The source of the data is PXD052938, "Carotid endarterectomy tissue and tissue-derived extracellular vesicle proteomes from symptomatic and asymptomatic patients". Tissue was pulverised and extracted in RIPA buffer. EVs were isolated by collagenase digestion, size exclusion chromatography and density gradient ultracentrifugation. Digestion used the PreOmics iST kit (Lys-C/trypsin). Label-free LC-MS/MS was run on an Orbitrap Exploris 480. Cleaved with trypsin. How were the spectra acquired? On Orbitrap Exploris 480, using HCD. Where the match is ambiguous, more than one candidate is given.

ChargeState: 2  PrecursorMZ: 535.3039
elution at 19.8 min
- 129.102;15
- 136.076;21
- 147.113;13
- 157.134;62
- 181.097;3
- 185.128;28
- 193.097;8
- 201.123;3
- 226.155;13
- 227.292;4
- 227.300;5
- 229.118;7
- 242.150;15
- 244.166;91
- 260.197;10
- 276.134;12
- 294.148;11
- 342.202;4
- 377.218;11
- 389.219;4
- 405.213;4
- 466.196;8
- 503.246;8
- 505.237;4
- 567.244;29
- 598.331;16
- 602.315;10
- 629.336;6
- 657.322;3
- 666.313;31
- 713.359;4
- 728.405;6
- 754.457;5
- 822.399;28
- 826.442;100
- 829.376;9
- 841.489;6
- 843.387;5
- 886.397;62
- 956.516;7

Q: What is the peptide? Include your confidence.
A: IDLVNRDPK
Reliability: firm, 99%

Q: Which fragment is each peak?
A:
y1 147.113
y2 244.166
y5 629.336
y6 728.405
y7 841.489
y8 956.516
b2 229.118
b3 342.202
b7 826.442
y1-H2O 129.102
y2-H2O 226.155
b7-NH3++ 405.213
a2 201.123

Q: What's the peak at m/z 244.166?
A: m/z 244.166 represents y2, namely the last 2 residues (PK), charge 1+.

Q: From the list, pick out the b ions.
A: b2, b3 and b7.